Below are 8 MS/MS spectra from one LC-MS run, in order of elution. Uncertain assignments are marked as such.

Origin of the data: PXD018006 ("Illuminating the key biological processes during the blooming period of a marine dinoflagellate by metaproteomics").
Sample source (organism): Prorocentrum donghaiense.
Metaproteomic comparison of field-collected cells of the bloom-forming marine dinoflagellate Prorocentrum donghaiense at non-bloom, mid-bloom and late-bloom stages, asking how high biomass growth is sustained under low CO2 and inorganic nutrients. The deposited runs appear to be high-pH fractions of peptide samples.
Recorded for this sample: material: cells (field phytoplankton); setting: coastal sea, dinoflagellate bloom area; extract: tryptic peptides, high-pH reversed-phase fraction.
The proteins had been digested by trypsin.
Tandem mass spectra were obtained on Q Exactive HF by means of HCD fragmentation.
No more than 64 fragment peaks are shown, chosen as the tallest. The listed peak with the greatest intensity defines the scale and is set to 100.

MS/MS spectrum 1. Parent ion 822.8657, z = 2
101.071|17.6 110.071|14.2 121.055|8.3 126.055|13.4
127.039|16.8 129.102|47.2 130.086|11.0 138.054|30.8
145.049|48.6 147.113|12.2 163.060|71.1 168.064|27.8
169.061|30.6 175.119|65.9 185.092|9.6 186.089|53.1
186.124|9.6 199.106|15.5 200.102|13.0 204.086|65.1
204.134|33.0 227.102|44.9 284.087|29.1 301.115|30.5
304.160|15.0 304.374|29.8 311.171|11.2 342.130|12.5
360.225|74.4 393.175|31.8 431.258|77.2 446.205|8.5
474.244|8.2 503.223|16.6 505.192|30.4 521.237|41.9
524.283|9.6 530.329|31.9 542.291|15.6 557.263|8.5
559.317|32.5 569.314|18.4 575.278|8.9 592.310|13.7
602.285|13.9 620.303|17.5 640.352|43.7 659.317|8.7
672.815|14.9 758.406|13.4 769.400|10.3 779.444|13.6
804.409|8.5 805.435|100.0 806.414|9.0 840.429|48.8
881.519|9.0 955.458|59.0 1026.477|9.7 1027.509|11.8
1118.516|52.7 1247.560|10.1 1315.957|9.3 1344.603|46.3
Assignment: no confident match

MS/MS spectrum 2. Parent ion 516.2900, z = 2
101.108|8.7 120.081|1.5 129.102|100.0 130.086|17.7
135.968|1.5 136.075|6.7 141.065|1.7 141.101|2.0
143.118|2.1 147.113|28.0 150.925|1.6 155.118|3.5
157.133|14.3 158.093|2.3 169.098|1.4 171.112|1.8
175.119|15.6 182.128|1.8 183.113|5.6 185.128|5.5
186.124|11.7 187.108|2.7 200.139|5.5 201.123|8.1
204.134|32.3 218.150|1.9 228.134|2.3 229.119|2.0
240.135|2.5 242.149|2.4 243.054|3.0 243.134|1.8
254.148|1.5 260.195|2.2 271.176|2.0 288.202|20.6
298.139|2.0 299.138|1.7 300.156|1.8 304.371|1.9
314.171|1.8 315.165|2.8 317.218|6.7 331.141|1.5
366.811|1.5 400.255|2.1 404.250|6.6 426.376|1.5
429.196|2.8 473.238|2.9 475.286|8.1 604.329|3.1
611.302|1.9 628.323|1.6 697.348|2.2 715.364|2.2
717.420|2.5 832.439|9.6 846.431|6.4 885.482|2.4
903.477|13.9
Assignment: none found

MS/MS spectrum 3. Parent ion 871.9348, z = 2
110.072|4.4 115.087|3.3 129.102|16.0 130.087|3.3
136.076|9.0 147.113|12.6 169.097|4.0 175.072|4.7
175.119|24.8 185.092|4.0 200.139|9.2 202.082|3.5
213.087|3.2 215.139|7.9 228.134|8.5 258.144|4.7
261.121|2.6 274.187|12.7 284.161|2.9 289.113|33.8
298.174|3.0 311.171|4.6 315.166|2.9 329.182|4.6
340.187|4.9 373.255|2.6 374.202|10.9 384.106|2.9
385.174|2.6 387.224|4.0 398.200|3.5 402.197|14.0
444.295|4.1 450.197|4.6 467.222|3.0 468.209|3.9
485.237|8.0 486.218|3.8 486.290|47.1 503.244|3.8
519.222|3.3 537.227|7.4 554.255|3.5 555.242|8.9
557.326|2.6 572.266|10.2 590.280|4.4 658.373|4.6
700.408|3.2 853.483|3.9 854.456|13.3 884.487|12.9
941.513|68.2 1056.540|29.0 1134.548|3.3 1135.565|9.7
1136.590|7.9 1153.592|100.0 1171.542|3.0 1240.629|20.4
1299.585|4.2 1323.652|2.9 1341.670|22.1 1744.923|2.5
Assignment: SSNLTSPN[+0.9840]GPSQQAVVR 0.99
Matched peaks: {"y11": 1153.592, "y9": 941.513, "b3": 289.113, "y10": 1056.540, "y1": 175.119, "y13": 1341.670, "y12": 1240.629, "b4": 402.197, "y8": 884.487, "y2": 274.187, "a4": 374.202, "b6-18": 572.266, "internal-NL-28": 200.139, "internal-NL": 228.134, "b5-18": 485.237, "internal-LT": 215.139, "b2": 175.072, "internal-NLT-18": 311.171, "internal-NLT": 329.182, "b6": 590.280, "b13": 1299.585, "y4": 444.295, "internal-SP": 185.092, "b5-17": 486.218, "b5": 503.244, "internal-SN": 202.082, "internal-PN[+0.9840]": 213.087, "y6": 700.408, "y13-18": 1323.652, "internal-SNL": 315.166, "y3": 373.255, "b4-17": 385.174, "a3": 261.121}

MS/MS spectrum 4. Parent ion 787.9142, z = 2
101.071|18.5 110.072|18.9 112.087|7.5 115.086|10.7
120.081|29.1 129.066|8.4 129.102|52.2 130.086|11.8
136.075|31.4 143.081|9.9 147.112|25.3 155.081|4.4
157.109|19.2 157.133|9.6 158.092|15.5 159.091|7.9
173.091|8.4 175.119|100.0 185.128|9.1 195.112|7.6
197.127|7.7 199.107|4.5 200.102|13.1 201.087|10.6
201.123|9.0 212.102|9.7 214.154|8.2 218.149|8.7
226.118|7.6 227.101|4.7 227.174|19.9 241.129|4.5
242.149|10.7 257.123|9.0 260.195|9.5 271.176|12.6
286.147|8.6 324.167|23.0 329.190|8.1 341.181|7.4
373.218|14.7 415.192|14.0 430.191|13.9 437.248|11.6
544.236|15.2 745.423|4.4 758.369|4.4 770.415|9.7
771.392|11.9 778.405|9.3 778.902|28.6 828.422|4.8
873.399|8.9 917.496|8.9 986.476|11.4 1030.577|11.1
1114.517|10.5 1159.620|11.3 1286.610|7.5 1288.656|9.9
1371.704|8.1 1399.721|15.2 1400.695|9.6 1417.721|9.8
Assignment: REEEIESLQTALR picked at isotope +1 0.99
Matched peaks: {"y1": 175.119, "precursor-17^2": 778.902, "y1-18": 157.109, "Q immonium": 101.071, "y1-17": 158.092, "b4": 544.236, "b12": 1399.721, "b3": 415.192, "y2-17": 271.176, "b8": 986.476, "y10": 1159.620, "y9": 1030.577, "b9": 1114.517, "y11": 1288.656, "y12": 1417.721, "y12-17": 1400.695, "precursor-18^2": 778.405, "b7": 873.399, "y8": 917.496, "b2": 286.147, "a12": 1371.704, "R-17 immonium": 112.087, "b11": 1286.610}

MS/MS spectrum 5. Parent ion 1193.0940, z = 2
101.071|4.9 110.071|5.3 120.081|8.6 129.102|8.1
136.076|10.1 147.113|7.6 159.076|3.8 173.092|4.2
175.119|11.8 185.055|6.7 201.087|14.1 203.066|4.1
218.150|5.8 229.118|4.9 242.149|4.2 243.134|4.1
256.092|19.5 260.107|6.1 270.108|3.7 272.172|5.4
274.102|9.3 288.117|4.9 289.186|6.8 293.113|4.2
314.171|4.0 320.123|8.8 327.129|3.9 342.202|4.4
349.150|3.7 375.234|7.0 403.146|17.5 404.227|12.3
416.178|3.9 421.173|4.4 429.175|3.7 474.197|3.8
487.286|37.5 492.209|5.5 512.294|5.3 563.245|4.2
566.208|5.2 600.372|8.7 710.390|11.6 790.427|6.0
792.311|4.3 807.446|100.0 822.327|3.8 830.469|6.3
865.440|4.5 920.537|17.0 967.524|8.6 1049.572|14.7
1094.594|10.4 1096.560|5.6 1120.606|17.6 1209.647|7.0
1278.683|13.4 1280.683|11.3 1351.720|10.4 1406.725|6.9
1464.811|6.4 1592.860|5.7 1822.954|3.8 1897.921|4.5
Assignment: FGDTAANDGALAALEHTQ[+0.9840]LPTAAK picked at isotope +1 0.90
Matched peaks: {"y5": 487.286, "internal-GDT-18": 256.092, "y12": 1280.683, "y13": 1351.720, "internal-GDT": 274.102, "b3": 320.123, "y6": 600.372, "y9": 967.524, "F immonium": 120.081, "y1-18": 129.102, "y1": 147.113, "y11": 1209.647, "y3": 289.186, "y14": 1464.811, "y8": 830.469, "y2": 218.150, "y16": 1592.860, "y10": 1096.560, "b5": 492.209, "H immonium": 110.071, "internal-DTA": 288.117, "b4": 421.173, "b8": 792.311, "b6": 563.245, "internal-GAL": 242.149, "internal-ALE": 314.171, "b5-18": 474.197, "internal-DTA-18": 270.108}

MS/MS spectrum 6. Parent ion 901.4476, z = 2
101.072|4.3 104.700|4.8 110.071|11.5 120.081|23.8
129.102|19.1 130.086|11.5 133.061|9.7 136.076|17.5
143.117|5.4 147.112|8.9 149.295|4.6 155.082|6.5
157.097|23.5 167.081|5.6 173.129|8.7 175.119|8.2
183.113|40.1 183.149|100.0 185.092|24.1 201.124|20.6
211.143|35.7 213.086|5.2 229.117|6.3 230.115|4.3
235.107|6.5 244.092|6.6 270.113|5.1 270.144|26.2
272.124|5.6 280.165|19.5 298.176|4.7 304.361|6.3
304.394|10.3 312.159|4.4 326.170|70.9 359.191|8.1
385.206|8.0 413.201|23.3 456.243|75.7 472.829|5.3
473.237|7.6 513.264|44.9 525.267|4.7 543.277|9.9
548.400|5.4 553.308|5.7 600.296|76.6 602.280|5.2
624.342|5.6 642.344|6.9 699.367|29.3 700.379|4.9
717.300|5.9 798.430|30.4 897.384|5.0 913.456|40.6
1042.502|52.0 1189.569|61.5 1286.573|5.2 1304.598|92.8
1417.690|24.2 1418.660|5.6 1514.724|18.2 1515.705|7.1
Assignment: no confident match

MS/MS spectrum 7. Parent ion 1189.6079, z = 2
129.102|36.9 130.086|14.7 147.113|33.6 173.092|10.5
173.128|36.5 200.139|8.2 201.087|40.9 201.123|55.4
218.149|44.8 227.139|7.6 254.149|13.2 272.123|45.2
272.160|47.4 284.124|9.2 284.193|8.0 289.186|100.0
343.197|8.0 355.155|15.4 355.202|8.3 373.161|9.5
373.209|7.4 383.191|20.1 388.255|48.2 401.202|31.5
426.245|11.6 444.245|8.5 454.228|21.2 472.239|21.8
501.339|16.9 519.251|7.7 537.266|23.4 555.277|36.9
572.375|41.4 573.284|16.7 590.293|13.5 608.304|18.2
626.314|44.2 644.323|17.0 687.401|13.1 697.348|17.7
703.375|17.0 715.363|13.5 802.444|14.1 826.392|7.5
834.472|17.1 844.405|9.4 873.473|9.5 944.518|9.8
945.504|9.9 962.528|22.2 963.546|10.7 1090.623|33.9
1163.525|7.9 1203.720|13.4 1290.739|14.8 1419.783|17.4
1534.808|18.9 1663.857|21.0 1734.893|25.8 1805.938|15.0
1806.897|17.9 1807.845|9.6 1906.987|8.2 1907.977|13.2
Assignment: no reliable match

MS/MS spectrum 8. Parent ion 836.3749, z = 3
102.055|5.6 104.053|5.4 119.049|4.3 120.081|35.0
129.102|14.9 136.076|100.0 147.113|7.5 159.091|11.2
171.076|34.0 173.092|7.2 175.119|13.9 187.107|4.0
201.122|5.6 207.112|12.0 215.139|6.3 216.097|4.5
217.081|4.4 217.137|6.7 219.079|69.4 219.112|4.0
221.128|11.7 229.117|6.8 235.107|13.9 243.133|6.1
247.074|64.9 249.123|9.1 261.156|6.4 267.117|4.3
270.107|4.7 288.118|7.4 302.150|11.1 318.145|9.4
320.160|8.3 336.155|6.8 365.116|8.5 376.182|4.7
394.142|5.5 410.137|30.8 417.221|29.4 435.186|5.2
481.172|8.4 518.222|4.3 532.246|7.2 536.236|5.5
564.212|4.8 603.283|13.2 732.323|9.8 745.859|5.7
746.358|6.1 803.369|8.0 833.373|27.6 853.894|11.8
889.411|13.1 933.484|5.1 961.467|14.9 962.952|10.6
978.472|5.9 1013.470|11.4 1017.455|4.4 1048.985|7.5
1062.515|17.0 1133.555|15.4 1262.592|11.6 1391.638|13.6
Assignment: DMYATFATDVEEATKTEADQNR picked at isotope +1 0.99
Matched peaks: {"Y immonium": 136.076, "a2": 219.079, "b2": 247.074, "F immonium": 120.081, "b3": 410.137, "y3": 417.221, "y7": 833.373, "y9": 1062.515, "y10": 1133.555, "y8": 961.467, "internal-YA": 235.107, "y1": 175.119, "y12": 1391.638, "y5": 603.283, "y16^2": 889.411, "internal-YA-28": 207.112, "y15^2": 853.894, "internal-TF-28": 221.128, "y11": 1262.592, "y18^2": 1013.470, "internal-ATF-18": 302.150, "y17^2": 962.952, "y6": 732.323, "internal-YAT-18": 318.145, "internal-TF": 249.123, "b4": 481.172, "internal-ATF": 320.160, "y14^2": 803.369, "y19^2": 1048.985, "internal-ATD": 288.118, "y4": 532.246, "internal-AT": 173.092, "internal-VE": 229.117, "internal-YAT": 336.155, "y13^2+i": 746.358, "y13^2": 745.859, "E immonium": 102.055, "internal-VE-28": 201.122, "M immonium": 104.053, "internal-FATD": 435.186, "b5-18": 564.212, "internal-ATD-18": 270.107, "internal-TD": 217.081, "internal-FA": 219.112}